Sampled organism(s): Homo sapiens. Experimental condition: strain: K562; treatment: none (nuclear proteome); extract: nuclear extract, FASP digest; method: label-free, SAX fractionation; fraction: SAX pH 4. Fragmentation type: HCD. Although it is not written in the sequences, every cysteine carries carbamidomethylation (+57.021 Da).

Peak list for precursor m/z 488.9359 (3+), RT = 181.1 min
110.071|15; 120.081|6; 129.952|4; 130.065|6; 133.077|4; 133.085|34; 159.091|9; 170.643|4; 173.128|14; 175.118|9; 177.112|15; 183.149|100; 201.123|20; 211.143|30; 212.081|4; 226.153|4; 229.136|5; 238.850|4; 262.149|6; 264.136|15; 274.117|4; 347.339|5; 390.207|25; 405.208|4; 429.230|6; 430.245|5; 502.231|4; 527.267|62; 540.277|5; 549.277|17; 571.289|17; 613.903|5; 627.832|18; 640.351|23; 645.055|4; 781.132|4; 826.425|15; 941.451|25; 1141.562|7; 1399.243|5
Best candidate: PILSLDWLHQSR 99%
Monoisotopic mass: 1463.7885 Da
Explained intensity: 74%
Observed mass: 1463.786 Da
Residues whose order the peaks leave open: P1-I2, S4-L5
Fragment ions: 110.071: imm H, 159.091: imm W, 173.128: int. LS-CO, 175.118: y_1, 183.149: a_2, 201.123: int. LS, 211.143: b_2, 262.149: y_2, 264.136: y_4 2+, 390.207: y_3, 405.208: y_6-NH3 2+, 429.230: int. LSLD, 527.267: y_4, 571.289: y_9 2+, 627.832: y_10 2+, 640.351: y_5, 826.425: y_6, 941.451: y_7, 1141.562: y_9